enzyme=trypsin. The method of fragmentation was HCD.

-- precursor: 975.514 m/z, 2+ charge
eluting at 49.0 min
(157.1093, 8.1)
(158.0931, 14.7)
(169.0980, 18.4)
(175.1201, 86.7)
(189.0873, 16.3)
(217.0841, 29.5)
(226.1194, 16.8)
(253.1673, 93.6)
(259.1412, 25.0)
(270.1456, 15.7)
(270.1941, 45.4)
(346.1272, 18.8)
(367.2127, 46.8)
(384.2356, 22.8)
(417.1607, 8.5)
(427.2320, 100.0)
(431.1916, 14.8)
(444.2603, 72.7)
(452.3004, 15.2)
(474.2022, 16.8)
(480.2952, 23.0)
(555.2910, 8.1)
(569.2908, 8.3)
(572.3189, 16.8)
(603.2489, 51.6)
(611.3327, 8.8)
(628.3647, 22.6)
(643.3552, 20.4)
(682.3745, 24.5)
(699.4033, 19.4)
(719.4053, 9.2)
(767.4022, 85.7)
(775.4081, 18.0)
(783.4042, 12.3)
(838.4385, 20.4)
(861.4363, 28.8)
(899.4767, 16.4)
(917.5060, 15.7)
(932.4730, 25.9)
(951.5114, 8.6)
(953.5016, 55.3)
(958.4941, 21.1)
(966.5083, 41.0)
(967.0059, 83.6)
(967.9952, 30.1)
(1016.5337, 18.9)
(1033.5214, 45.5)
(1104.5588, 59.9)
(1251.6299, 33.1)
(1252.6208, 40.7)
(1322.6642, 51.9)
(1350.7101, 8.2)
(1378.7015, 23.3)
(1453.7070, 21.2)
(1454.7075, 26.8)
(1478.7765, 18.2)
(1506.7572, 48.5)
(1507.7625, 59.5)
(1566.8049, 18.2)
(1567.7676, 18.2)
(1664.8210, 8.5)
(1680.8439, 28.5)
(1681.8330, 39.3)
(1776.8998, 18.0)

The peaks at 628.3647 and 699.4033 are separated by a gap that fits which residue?
The spacing of 71.0386 matches alanine (A), whose residue mass is 71.0371.

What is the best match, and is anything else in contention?
IRNLMAFATASMAQPATR
Confidence: 99%
Other possibilities: -

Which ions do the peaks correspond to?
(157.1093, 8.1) y1-H2O
(158.0931, 14.7) y1-NH3
(169.0980, 18.4) internal-PA
(175.1201, 86.7) y1
(189.0873, 16.3) unknown
(217.0841, 29.5) unknown
(226.1194, 16.8) internal-QP
(253.1673, 93.6) b2-NH3
(259.1412, 25.0) y2-NH3
(270.1456, 15.7) internal-PAT
(270.1941, 45.4) b2
(346.1272, 18.8) unknown
(367.2127, 46.8) b3-NH3
(384.2356, 22.8) b3
(417.1607, 8.5) unknown
(427.2320, 100.0) y4-NH3
(431.1916, 14.8) unknown
(444.2603, 72.7) y4
(452.3004, 15.2) unknown
(474.2022, 16.8) unknown
(480.2952, 23.0) b4-NH3
(555.2910, 8.1) y5-NH3
(569.2908, 8.3) unknown
(572.3189, 16.8) y5
(603.2489, 51.6) unknown
(611.3327, 8.8) b5-NH3
(628.3647, 22.6) b5
(643.3552, 20.4) y6
(682.3745, 24.5) b6-NH3
(699.4033, 19.4) b6
(719.4053, 9.2) unknown
(767.4022, 85.7) unknown
(775.4081, 18.0) unknown
(783.4042, 12.3) unknown
(838.4385, 20.4) unknown
(861.4363, 28.8) y8
(899.4767, 16.4) unknown
(917.5060, 15.7) b8
(932.4730, 25.9) y9
(951.5114, 8.6) unknown
(953.5016, 55.3) unknown
(958.4941, 21.1) unknown
(966.5083, 41.0) precursor-H2O^2
(967.0059, 83.6) precursor-NH3^2
(967.9952, 30.1) unknown
(1016.5337, 18.9) unknown
(1033.5214, 45.5) y10
(1104.5588, 59.9) y11
(1251.6299, 33.1) y12
(1252.6208, 40.7) unknown
(1322.6642, 51.9) y13
(1350.7101, 8.2) a13
(1378.7015, 23.3) b13
(1453.7070, 21.2) y14
(1454.7075, 26.8) y14+i
(1478.7765, 18.2) a14
(1506.7572, 48.5) b14
(1507.7625, 59.5) b14+i
(1566.8049, 18.2) y15
(1567.7676, 18.2) unknown
(1664.8210, 8.5) unknown
(1680.8439, 28.5) y16
(1681.8330, 39.3) y16+i
(1776.8998, 18.0) unknown

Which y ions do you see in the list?
y1, y4, y5, y6, y8, y9, y10, y11, y12, y13, y14, y15 and y16.

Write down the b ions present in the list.
b2, b3, b5, b6, b8, b13 and b14.